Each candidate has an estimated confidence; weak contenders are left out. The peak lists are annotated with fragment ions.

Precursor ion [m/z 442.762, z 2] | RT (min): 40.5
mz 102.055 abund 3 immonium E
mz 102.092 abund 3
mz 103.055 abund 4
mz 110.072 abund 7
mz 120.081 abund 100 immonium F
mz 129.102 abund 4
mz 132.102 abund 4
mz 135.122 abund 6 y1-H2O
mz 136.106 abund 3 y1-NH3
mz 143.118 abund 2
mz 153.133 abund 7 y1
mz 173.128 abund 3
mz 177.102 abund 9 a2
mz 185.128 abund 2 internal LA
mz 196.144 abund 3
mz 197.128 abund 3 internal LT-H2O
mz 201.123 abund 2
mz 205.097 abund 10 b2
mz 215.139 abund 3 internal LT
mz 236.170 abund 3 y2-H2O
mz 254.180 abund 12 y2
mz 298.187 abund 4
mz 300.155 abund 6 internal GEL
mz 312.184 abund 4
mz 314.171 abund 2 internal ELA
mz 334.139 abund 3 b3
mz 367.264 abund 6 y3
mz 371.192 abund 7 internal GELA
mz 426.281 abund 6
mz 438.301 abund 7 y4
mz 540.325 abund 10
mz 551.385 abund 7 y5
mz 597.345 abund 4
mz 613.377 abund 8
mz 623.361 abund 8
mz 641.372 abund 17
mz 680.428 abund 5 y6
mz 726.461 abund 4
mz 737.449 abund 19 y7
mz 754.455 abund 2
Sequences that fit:
1) FGELALTK(+6.02) (very high, 99%)
Modified residues: a heavy SILAC label on K8 | Formula: C35[13C]6H67N9O12 | Cleavages seen: 7 of 7 | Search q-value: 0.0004 | Protein: Trifunctional enzyme subunit alpha, mitochondrial (Hadha, Q8BMS1) | Precursor neutral mass: 883.509 Da

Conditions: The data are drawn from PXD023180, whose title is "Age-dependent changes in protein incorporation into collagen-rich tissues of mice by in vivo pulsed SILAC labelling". Taxon: Mus musculus. Recorded for this sample: treatment: pulsed SILAC heavy lysine diet. Peptides were generated by digestion with trypsin. Fragmented using HCD.